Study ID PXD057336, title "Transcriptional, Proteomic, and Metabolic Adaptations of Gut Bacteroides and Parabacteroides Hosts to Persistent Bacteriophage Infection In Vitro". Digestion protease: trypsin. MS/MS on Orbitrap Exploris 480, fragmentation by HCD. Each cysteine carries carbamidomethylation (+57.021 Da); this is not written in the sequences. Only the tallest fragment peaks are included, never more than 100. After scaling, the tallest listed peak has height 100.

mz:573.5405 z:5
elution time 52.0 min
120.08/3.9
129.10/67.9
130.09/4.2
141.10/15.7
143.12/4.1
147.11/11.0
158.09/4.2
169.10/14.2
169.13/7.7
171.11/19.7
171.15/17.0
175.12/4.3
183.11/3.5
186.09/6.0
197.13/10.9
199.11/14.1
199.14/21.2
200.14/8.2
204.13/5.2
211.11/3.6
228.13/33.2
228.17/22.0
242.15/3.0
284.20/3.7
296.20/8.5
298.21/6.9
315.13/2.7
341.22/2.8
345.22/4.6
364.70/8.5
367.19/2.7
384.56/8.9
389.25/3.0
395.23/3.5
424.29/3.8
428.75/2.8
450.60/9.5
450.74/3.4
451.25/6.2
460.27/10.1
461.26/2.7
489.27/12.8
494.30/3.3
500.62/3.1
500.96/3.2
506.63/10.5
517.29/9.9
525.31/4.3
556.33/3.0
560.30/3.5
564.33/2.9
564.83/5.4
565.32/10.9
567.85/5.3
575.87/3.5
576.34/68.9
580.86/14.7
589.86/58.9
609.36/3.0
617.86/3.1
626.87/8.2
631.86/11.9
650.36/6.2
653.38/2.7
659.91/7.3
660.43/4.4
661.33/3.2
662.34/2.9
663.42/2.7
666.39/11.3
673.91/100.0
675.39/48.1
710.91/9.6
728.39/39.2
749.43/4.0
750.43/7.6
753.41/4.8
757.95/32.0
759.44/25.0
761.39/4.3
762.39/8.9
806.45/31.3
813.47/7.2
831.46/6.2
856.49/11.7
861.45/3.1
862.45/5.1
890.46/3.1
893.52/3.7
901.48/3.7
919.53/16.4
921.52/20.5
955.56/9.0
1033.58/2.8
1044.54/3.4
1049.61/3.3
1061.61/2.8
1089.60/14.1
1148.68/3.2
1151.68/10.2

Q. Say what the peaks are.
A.
147.11	y1
204.13	y2
489.27	y5
560.30	y6
728.39	y8
364.70	y8 2+
856.49	y9
428.75	y9 2+
955.56	y10
1151.68	y12
576.34	y12 2+
384.56	y12 3+
626.87	y13 2+
675.39	y14 2+
450.60	y14 3+
710.91	y15 2+
759.44	y16 2+
506.63	y16 3+
813.47	y25 3+
199.14	b2
298.21	b3
589.86	b11 2+
673.91	b13 2+
757.95	b15 2+
129.10	y1-H2O
130.09	y1-NH3
617.86	y13-H2O 2+
666.39	y14-H2O 2+
750.43	y16-H2O 2+
580.86	b11-H2O 2+
171.15	a2
141.10	int. PA-CO
169.10	int. PA
169.13	int. PV-CO
171.11	int. PT-CO
197.13	int. PV
199.11	int. PT
228.17	int. VK
296.20	int. PVV
395.23	int. PTPV
424.29	int. VVKP
494.30	int. PTPVV

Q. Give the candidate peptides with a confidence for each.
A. VVVKPVTRPTTPAPAPTPVVKPAAPSTGK
Confidence in the match: 0.99

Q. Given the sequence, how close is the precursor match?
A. The m/z should be 573.5412 in theory, so the error is -1.2 ppm.

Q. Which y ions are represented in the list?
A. y1, y2, y5, y6, y8, y9, y10, y12, y13, y14, y15, y16 and y25.